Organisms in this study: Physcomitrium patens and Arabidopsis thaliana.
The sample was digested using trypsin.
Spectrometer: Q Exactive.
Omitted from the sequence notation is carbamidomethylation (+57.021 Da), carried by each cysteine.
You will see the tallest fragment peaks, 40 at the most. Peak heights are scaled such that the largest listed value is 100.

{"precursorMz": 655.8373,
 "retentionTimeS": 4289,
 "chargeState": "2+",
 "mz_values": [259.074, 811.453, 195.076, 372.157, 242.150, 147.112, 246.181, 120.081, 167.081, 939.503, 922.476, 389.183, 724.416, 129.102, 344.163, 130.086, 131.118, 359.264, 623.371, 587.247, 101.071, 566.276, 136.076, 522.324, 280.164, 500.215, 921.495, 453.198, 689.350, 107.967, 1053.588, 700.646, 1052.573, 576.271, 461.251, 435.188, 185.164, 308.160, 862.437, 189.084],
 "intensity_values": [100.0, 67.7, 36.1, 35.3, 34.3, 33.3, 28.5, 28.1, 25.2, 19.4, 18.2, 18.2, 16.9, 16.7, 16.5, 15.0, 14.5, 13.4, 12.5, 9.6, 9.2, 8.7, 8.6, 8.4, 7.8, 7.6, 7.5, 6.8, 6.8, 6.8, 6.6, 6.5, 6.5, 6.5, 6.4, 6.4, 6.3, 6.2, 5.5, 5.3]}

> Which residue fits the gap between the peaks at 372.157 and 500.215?
The match is glutamine (Q): gap 128.058, residue mass 128.059.

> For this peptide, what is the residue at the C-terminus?
K, that is, lysine.

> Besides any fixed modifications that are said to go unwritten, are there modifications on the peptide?
Yes, cyclisation to pyroglutamate on the N-terminus and oxidation on M2.

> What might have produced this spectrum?
(pyro)-QM(ox)LQSTTYIVK
Confidence in the match: very high, 99%

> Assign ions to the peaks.
259.074 (b2+) | 811.453 (y7+) | 195.076 (b2-CH4SO+) | 372.157 (b3+) | 242.150 (internal LQ) | 147.112 (y1+) | 246.181 (y2+) | 939.503 (y8+) | 922.476 (y8-NH3+) | 389.183 (internal M(ox)LQ) | 724.416 (y6+) | 129.102 (y1-H2O+) | 344.163 (a3+) | 130.086 (y1-NH3+) | 359.264 (y3+) | 623.371 (y5+) | 587.247 (b5+) | 101.071 (immonium Q) | 136.076 (immonium Y) | 522.324 (y4+) | 500.215 (b4+) | 921.495 (y8-H2O+) | 453.198 (internal STTY) | 461.251 (y8-H2O++) | 308.160 (b3-CH4SO+) | 189.084 (internal ST)